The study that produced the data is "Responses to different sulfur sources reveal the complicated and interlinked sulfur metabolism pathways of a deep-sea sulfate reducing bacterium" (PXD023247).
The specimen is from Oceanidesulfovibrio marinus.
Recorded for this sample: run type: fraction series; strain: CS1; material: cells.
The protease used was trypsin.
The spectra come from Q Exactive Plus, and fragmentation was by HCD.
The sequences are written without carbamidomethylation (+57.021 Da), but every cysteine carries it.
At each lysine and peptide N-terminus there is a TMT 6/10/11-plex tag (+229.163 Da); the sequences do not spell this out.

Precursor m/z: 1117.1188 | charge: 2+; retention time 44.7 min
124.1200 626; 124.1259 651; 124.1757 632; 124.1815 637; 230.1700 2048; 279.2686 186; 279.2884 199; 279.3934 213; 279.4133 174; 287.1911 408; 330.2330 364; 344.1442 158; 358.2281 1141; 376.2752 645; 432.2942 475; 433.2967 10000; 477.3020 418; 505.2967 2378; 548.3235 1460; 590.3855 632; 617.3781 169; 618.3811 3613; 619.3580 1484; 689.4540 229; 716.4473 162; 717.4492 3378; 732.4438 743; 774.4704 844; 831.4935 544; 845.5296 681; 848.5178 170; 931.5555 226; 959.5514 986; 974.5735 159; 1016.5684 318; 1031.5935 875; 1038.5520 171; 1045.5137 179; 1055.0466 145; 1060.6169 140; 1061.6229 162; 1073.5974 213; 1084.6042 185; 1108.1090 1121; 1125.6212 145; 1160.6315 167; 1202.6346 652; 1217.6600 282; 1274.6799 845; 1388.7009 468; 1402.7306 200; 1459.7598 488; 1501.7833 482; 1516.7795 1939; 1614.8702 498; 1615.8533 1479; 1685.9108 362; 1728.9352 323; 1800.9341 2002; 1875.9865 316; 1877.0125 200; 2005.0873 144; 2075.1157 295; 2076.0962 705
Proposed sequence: GAFIVGGQGGEGELLAN[+0.9840]GK (99%)
Chemical formula: C93[13C]8H163N23[15N]2O31; Calculated mass: 2232.2156 Da; Intensity explained: 87%; Bonds covered: 18 of 18; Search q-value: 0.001; Measured neutral mass: 2232.223 Da
Interpreted peaks:
124.1200 626 <?>; 124.1259 651 <?>; 124.1757 632 <?>; 124.1815 637 <?>; 230.1700 2048 <intact tag>; 279.2686 186 <?>; 279.2884 199 <?>; 279.3934 213 <?>; 279.4133 174 <?>; 287.1911 408 <b1>; 330.2330 364 <a2>; 344.1442 158 <?>; 358.2281 1141 <b2>; 376.2752 645 <y1>; 432.2942 475 <?>; 433.2967 10000 <y2>; 477.3020 418 <a3>; 505.2967 2378 <b3>; 548.3235 1460 <y3>; 590.3855 632 <a4>; 617.3781 169 <?>; 618.3811 3613 <b4>; 619.3580 1484 <y4>; 689.4540 229 <a5>; 716.4473 162 <?>; 717.4492 3378 <b5>; 732.4438 743 <y5>; 774.4704 844 <b6>; 831.4935 544 <b7>; 845.5296 681 <y6>; 848.5178 170 <?>; 931.5555 226 <a8>; 959.5514 986 <b8>; 974.5735 159 <y7>; 1016.5684 318 <b9>; 1031.5935 875 <y8>; 1038.5520 171 <?>; 1045.5137 179 <?>; 1055.0466 145 <?>; 1060.6169 140 <?>; 1061.6229 162 <?>; 1073.5974 213 <b10>; 1084.6042 185 <?>; 1108.1090 1121 <prec-H2O++>; 1125.6212 145 <?>; 1160.6315 167 <y9>; 1202.6346 652 <b11>; 1217.6600 282 <y10>; 1274.6799 845 <y11>; 1388.7009 468 <b13>; 1402.7306 200 <y12>; 1459.7598 488 <y13>; 1501.7833 482 <b14>; 1516.7795 1939 <y14>; 1614.8702 498 <b15>; 1615.8533 1479 <y15>; 1685.9108 362 <b16>; 1728.9352 323 <y16>; 1800.9341 2002 <b17>; 1875.9865 316 <y17>; 1877.0125 200 <?>; 2005.0873 144 <?>; 2075.1157 295 <?>; 2076.0962 705 <?>